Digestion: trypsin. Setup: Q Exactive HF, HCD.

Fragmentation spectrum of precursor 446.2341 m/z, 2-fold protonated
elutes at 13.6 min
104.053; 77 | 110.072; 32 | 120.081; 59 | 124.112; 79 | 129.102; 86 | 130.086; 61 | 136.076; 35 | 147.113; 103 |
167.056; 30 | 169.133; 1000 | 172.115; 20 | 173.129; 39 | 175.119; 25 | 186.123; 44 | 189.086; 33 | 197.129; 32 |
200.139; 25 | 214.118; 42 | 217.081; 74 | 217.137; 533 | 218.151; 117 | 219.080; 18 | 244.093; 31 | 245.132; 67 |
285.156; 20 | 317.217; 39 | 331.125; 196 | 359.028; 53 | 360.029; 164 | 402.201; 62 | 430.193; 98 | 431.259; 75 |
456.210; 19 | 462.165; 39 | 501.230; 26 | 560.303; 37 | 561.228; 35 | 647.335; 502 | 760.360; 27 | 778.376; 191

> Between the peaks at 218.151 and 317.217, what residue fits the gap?
That is a gap of 99.066, so it matches valine (V) (residue mass 99.068).

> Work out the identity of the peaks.
104.053: imm M, 129.102: y(1)-H2O, 130.086: y(1)-NH3, 147.113: y(1), 186.123: int. NV-CO, 189.086: int. SE-CO, 200.139: y(2)-H2O, 214.118: int. NV, 217.081: int. SE, 217.137: a(2), 218.151: y(2), 219.080: int. MS, 244.093: int. EN, 245.132: b(2), 285.156: int. NVA, 317.217: y(3), 331.125: int. SEN, 430.193: int. SENV, 431.259: y(4), 462.165: int. MSEN, 560.303: y(5), 647.335: y(6), 760.360: y(7)-H2O, 778.376: y(7)

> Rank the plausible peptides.
LMSENVAK (99%)

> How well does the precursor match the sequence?
Against the calculated m/z of 446.2339, the error is +0.6 ppm.